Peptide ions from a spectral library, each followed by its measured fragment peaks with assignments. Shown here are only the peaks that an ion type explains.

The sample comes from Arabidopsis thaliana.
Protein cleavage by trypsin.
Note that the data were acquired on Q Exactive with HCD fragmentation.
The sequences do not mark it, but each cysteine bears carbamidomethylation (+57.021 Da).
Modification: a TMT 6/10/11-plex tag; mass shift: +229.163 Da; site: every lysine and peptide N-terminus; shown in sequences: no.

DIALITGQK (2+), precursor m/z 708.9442
[230.17]=100 (intact tag)
[642.40]=62 (b4)
[529.32]=59 (b3)
[345.20]=53 (b1)
[662.40]=46 (y4)
[376.27]=35 (y1)
[755.48]=33 (b5)
[775.48]=29 (y5)
[561.35]=29 (y3)
[458.28]=26 (b2)
[959.60]=24 (y7)
[888.57]=18 (y6)
[430.29]=18 (a2)
[856.53]=10 (b6)
[504.33]=9 (y2)
[699.93]=8 (precursor-H2O++)
[614.40]=7 (a4)
[1041.60]=7 (b8)
[913.56]=7 (b7)
[501.32]=5 (a3)
[838.52]=4 (b6-H2O)
[644.39]=4 (y4-H2O)
[185.13]=4 (internal-IA)
Confidence: firm